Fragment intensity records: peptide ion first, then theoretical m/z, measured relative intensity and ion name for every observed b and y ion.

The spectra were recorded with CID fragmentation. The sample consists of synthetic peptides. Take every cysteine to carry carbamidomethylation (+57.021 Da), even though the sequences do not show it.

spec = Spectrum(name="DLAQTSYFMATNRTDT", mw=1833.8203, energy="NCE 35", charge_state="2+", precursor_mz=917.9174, msms={300.155: (5, "b(3)"), 336.140: (6, "y(3)"), 428.214: (9, "b(4)"), 455.208: (1, "y(8)++"), 492.241: (13, "y(4)"), 529.262: (17, "b(5)"), 606.284: (43, "y(5)"), 610.274: (2, "y(10)++"), 616.294: (14, "b(6)"), 704.314: (2, "y(12)++"), 707.332: (72, "y(6)"), 750.351: (39, "b(13)++"), 768.343: (25, "y(13)++"), 778.369: (75, "y(7)"), 779.357: (38, "b(7)"), 800.875: (40, "b(14)++"), 858.388: (100, "b(15)++"), 860.404: (5, "y(15)++"), 909.409: (60, "y(8)"), 926.425: (12, "b(8)"), 1056.478: (74, "y(9)"), 1057.466: (65, "b(9)"), 1128.503: (38, "b(10)"), 1219.541: (35, "y(10)"), 1229.551: (23, "b(11)"), 1306.573: (41, "y(11)"), 1343.594: (4, "b(12)"), 1407.621: (36, "y(12)"), 1499.695: (28, "b(13)"), 1535.679: (6, "y(13)"), 1600.742: (5, "b(14)"), 1606.717: (1, "y(14)")})

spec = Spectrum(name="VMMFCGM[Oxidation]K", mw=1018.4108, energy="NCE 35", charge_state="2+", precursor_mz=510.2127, msms={147.113: (1, "y(1)"), 231.116: (25, "b(2)"), 256.104: (1, "y(4)++"), 294.148: (1, "y(2)"), 351.170: (4, "y(3)"), 362.157: (7, "b(3)"), 395.158: (14, "y(6)++"), 460.678: (12, "y(7)++"), 658.269: (32, "y(5)"), 669.256: (2, "b(5)"), 726.277: (1, "b(6)"), 789.309: (100, "y(6)"), 873.313: (3, "b(7)"), 920.350: (5, "y(7)")})

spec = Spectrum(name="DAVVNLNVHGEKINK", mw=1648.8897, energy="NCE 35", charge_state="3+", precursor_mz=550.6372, msms={187.071: (18, "b(2)"), 261.156: (1, "y(2)"), 286.140: (28, "b(3)"), 316.192: (1, "y(5)++"), 344.703: (1, "y(6)++"), 374.240: (1, "y(3)"), 385.208: (8, "b(4)"), 413.233: (2, "y(7)++"), 462.767: (2, "y(8)++"), 499.251: (2, "b(5)"), 502.335: (2, "y(4)"), 510.267: (1, "b(10)++"), 519.788: (13, "y(9)++"), 574.788: (1, "b(11)++"), 576.330: (16, "y(10)++"), 612.335: (2, "b(6)"), 631.377: (1, "y(5)"), 633.352: (63, "y(11)++"), 638.836: (1, "b(12)++"), 688.399: (6, "y(6)"), 695.378: (1, "b(13)++"), 726.378: (1, "b(7)"), 732.420: (100, "y(13)++"), 752.399: (2, "b(14)++"), 767.939: (3, "y(14)++"), 825.446: (2, "b(8)"), 825.458: (2, "y(7)"), 924.526: (1, "y(8)"), 962.505: (1, "b(9)"), 1038.569: (1, "y(9)"), 1148.569: (1, "b(11)"), 1151.653: (1, "y(10)")})

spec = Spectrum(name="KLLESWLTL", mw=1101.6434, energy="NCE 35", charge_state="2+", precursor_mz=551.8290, msms={233.150: (48, "y(2)"), 242.186: (2, "b(2)"), 346.234: (10, "y(3)"), 355.270: (10, "b(3)"), 379.216: (1, "b(6)++"), 435.758: (3, "b(7)++"), 484.313: (28, "b(4)"), 486.282: (65, "b(8)++"), 532.313: (15, "y(4)"), 571.345: (15, "b(5)"), 619.345: (15, "y(5)"), 748.388: (10, "y(6)"), 757.424: (24, "b(6)"), 861.472: (4, "y(7)"), 870.508: (100, "b(7)"), 971.556: (59, "b(8)"), 974.556: (1, "y(8)")})

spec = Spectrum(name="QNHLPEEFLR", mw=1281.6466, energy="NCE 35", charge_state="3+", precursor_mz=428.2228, msms={175.119: (10, "y(1)"), 218.139: (8, "y(3)++"), 243.109: (1, "b(2)"), 247.130: (2, "b(4)++"), 282.661: (3, "y(4)++"), 288.203: (20, "y(2)"), 295.656: (5, "b(5)++"), 347.182: (1, "y(5)++"), 360.177: (20, "b(6)++"), 380.168: (8, "b(3)"), 395.708: (100, "y(6)++"), 435.271: (56, "y(3)"), 452.250: (9, "y(7)++"), 493.252: (17, "b(4)"), 498.233: (4, "b(8)++"), 520.780: (4, "y(8)++"), 554.775: (2, "b(9)++"), 564.314: (45, "y(4)"), 577.801: (7, "y(9)++"), 590.305: (1, "b(5)"), 693.357: (4, "y(5)"), 719.347: (2, "b(6)"), 790.409: (11, "y(6)"), 848.390: (1, "b(7)"), 903.493: (1, "y(7)")})

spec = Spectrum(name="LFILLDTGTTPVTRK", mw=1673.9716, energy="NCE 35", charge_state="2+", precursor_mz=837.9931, msms={261.160: (15, "b(2)"), 303.214: (2, "y(2)"), 374.244: (35, "b(3)"), 401.743: (1, "y(7)++"), 404.262: (7, "y(3)"), 430.253: (1, "y(8)++"), 480.777: (4, "y(9)++"), 487.328: (24, "b(4)"), 503.330: (1, "y(4)"), 538.291: (1, "y(10)++"), 594.833: (7, "y(11)++"), 600.383: (62, "y(5)"), 600.412: (62, "b(5)"), 651.375: (18, "y(12)++"), 701.430: (21, "y(6)"), 707.917: (31, "y(13)++"), 715.439: (18, "b(6)"), 781.451: (7, "y(14)++"), 802.478: (19, "y(7)"), 816.487: (24, "b(7)"), 859.500: (44, "y(8)"), 873.508: (3, "b(8)"), 960.547: (100, "y(9)"), 974.556: (4, "b(9)"), 1075.574: (85, "y(10)"), 1075.603: (85, "b(10)"), 1172.656: (1, "b(11)"), 1188.658: (48, "y(11)"), 1271.725: (2, "b(12)"), 1301.742: (19, "y(12)"), 1414.826: (3, "y(13)"), 1528.873: (5, "b(14)"), 1561.895: (1, "y(14)")})